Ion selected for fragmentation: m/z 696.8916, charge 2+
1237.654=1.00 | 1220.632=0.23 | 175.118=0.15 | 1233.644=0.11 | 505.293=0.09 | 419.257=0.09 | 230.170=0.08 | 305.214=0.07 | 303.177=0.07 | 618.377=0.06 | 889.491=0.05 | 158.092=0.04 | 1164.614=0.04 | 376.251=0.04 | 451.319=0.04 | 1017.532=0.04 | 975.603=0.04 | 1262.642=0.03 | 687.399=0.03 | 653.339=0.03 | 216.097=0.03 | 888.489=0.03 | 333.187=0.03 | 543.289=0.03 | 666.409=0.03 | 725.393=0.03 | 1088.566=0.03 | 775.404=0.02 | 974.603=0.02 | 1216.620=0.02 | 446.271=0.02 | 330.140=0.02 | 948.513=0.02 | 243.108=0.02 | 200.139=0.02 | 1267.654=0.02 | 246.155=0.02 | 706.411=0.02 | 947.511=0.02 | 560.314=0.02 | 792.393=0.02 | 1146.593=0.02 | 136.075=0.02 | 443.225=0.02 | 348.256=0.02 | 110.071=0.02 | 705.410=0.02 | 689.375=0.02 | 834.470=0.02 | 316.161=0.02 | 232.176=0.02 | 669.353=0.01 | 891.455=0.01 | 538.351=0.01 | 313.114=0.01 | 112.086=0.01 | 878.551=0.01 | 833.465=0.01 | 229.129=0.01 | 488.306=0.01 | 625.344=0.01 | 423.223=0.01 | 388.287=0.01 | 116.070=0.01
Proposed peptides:
1. [TMTpro]-AELSQNISAR	99%
Modified residues: a TMTpro tag on the N-terminus
Calculated mass: 1391.7693 Da
Precursor error: -0.5 ppm
Intensity explained: 26%
Backbone bonds with an ion: 9 of 9
Species: Mus musculus
Residues the ladder does not order: none
Peak identities:
112.086 → immonium R-NH3
158.092 → y1-NH3
175.118 → y1
229.129 → y2-NH3
246.155 → y2
305.214 → tag ion
316.161 → y3-NH3
330.140 → SQN internal
333.187 → y3
348.256 → a1
376.251 → b1
443.225 → LSQN internal
446.271 → y4
505.293 → b2
543.289 → y5-NH3
560.314 → y5
618.377 → b3
687.399 → b4-H2O
705.410 → b4
775.404 → y7
833.465 → b5
888.489 → y8
947.511 → b6
1017.532 → y9

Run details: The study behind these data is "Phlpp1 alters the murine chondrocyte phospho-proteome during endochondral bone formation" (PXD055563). Sample from Mus musculus. Experimental condition: material: chondrocytes; extract: total protein (unenriched); fraction: 10. Protein cleavage by trypsin. Measured on Orbitrap Fusion Lumos.